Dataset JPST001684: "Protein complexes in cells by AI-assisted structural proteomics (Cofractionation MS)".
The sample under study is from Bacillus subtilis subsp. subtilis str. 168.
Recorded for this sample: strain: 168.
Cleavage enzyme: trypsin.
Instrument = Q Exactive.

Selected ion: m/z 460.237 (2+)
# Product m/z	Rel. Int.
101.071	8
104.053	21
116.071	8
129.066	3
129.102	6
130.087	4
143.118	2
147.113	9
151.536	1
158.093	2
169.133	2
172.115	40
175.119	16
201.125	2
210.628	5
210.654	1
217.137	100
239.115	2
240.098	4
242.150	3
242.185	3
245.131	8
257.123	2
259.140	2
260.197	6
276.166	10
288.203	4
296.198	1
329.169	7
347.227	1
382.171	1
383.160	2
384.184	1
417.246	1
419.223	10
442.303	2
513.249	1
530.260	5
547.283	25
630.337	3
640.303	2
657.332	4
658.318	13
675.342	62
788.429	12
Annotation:
175.119,y1
276.166,y2
419.223,y3
547.283,y4
675.342,y5
788.429,y6
245.131,b2
158.093,y1-NH3
259.140,y2-NH3
530.260,y4-NH3
657.332,y5-H2O
658.318,y5-NH3
329.169,y5-H2O²⁺
217.137,a2
242.150,int. IQ
257.123,int. QQ
101.071,imm. Q
104.053,imm. M
Best hit: MIQQE[+14.0157]TR - 90%
Modified residues: methylation on E5
Matched intensity: 72%
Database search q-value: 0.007
Source protein: Large ribosomal subunit protein uL14 (rplN, P12875)
Position in protein: 1-7
Organism: Bacillus subtilis
Neutral mass: 918.459 Da